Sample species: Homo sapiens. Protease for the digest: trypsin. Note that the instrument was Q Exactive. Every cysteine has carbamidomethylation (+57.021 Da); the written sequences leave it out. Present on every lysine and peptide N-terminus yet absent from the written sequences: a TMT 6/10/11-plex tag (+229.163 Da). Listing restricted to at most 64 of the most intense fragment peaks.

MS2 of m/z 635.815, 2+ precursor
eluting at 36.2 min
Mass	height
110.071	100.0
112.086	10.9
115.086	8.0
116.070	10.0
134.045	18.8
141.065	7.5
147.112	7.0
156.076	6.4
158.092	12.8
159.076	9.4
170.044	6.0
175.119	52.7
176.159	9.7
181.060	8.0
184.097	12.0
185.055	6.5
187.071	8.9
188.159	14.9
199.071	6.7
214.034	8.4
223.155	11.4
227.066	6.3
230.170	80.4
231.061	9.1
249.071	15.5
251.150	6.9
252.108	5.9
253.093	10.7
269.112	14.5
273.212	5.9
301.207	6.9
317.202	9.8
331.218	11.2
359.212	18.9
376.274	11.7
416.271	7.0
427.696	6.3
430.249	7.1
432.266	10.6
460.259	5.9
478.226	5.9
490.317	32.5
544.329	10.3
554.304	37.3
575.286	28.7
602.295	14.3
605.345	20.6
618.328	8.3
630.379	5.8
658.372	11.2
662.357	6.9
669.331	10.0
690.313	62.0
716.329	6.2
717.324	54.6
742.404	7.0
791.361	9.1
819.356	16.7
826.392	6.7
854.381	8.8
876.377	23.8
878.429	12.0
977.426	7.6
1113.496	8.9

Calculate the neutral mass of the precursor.
The calculation (m/z − 1.00728) × 2 returns 1269.615 Da.

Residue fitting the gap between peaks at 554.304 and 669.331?
That is a gap of 115.027, so it matches aspartate (D) (residue mass 115.027).

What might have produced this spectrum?
AEGN[Deamidated]DHIER (0.98)

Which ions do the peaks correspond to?
110.071: Imm-H | 230.170: cleaved tag | 717.324: b5 | 175.119: y1 | 554.304: y4 | 602.295: b4 | 158.092: y1-NH3 | 112.086: Imm-R-NH3 | 669.331: y5 | 854.381: b6 | 430.249: b2 | 301.207: b1 | 826.392: a6 | 427.696: b6++ | 273.212: a1

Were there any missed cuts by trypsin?
Count: 0.